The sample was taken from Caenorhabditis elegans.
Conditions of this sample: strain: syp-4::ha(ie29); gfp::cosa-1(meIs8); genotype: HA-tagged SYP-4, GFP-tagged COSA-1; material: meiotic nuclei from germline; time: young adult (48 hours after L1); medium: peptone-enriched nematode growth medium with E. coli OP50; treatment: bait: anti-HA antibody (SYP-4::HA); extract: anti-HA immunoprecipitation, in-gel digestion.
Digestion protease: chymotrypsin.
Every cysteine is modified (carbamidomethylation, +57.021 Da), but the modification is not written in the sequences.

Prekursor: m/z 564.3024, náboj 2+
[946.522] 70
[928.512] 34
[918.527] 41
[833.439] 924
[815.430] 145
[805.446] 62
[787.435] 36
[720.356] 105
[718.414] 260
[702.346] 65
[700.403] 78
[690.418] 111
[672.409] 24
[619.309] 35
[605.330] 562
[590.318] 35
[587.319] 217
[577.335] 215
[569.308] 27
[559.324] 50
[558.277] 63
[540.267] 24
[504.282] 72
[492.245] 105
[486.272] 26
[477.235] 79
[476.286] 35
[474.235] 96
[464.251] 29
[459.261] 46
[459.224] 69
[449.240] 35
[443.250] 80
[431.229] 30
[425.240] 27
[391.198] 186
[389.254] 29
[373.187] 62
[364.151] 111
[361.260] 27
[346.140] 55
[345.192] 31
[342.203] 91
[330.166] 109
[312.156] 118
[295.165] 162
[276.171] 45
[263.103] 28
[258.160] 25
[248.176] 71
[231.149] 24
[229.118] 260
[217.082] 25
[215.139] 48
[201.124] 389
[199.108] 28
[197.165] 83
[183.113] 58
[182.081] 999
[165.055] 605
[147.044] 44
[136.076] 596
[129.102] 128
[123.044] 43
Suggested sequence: KFDTLIDLY
Match confidence: near certain, 99%
Runners-up: n/a
Chemical formula: C54H82N10O16 | Calculated monoisotopic mass: 1126.5910 Da | Bonds covered: 7 of 8 | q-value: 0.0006 | Measured neutral mass: 1126.590 Da | Residues the ladder does not order: K1-F2
Matched peaks:
136.076 imm(Y)
182.081 y1
201.124 internal-ID-CO
215.139 internal-TL
217.082 internal-DT
229.118 internal-ID
248.176 a2
258.160 b2-H2O
263.103 internal-FD
276.171 b2
295.165 y2
312.156 internal-DTL-H2O
330.166 internal-DTL
342.203 internal-LID
346.140 internal-FDT-H2O
364.151 internal-FDT
373.187 b3-H2O
391.198 b3
443.250 internal-DTLI
464.251 a4
474.235 b4-H2O
477.235 internal-FDTL
492.245 b4
577.335 a5
587.319 b5-H2O
605.330 b5
690.418 a6
700.403 b6-H2O
718.414 b6
805.446 a7
815.430 b7-H2O
833.439 b7
918.527 a8
928.512 b8-H2O
946.522 b8